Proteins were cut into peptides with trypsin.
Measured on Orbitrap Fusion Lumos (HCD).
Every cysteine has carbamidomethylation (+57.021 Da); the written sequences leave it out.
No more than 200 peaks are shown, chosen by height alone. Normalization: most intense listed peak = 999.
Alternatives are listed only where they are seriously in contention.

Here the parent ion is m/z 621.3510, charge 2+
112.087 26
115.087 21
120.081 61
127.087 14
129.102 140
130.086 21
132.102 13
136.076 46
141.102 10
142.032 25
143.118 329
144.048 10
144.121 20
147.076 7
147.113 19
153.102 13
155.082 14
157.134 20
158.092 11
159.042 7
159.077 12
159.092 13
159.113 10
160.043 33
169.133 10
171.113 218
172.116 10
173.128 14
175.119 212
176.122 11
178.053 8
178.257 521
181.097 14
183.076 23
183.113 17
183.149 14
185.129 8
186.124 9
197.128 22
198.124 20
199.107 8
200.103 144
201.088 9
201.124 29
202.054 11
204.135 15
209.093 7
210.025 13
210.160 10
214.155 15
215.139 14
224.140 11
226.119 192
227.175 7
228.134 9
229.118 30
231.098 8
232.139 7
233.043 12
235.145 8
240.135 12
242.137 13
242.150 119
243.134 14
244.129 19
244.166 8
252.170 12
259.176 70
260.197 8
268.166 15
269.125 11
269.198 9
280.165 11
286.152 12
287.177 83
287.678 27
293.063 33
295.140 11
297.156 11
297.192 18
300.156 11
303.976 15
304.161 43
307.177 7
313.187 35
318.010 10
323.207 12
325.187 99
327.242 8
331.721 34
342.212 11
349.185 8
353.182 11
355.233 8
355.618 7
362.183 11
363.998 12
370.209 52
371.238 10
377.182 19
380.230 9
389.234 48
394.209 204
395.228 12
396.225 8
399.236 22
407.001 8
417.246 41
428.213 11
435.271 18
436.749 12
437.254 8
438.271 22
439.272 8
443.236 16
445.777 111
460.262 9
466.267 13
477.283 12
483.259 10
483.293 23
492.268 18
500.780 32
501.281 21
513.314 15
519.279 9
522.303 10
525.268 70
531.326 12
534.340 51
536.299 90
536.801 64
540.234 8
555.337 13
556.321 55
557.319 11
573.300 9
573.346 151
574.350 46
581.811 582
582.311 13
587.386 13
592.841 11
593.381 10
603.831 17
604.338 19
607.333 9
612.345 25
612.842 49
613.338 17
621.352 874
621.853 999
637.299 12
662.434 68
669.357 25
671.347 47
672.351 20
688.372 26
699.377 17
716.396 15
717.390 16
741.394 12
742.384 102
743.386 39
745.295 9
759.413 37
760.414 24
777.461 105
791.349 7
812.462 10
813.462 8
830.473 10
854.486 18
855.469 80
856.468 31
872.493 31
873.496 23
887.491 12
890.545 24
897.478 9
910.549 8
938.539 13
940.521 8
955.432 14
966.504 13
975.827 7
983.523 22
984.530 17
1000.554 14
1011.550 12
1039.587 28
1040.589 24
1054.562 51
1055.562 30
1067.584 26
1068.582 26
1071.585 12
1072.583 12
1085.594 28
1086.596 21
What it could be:
1. GIAQLADLRER | 0.99
Mods: none; Formula: C52H92N18O17; Share of listed intensity explained: 52%; Backbone bonds with an ion: 10 of 10; Observed mass: 1240.687 Da
Peak labels:
prec²⁺+i: 621.853
prec²⁺: 621.352
a2: 143.118
b2: 171.113
y1: 175.119
y4: 573.346
b3: 242.150
y6-NH3: 742.384
y9²⁺: 536.299
y7-NH3: 855.469
y9²⁺+i: 536.801
y4-NH3: 556.321
b4: 370.209
y9-NH3: 1054.562
prec-NH3²⁺: 612.842
y5-NH3: 671.347
y4+i: 574.350
y2: 304.161
y6-NH3+i: 743.386
y6: 759.413
internal-IAQ: 313.187
y8²⁺: 500.780
y7: 872.493
y7-NH3+i: 856.468
y9-NH3+i: 1055.562
a10: 1039.587
b10+i: 1068.582
b10: 1067.584
y5: 688.372
imm(R-NH3): 112.087
prec-H2O²⁺: 612.345
b7: 669.357
a10+i: 1040.589
y6+i: 760.414
b5: 483.293
y7+i: 873.496
y8-NH3: 983.523
internal-LRE: 399.236
y8²⁺+i: 501.281
a2+i: 144.121
y5-NH3+i: 672.351
y7-H2O: 854.486
y8-NH3²⁺: 492.268
y8-NH3+i: 984.530
y3-NH3: 443.236
a3: 214.155
y8: 1000.554
b9: 938.539
y4-H2O: 555.337
b5-NH3: 466.267
b2-H2O: 153.102
y9: 1071.585
y2-H2O: 286.152
y6-H2O: 741.394
y7²⁺: 436.749
y9+i: 1072.583
a4: 342.212
y1-NH3: 158.092
internal-QLAD: 428.213
internal-LAD: 300.156
y4-NH3+i: 557.319
y10²⁺: 592.841
b4-NH3: 353.182
y1+i: 176.122
b3-H2O: 224.140
b2+i: 172.116
y3: 460.262
y7²⁺+i: 437.254
a9: 910.549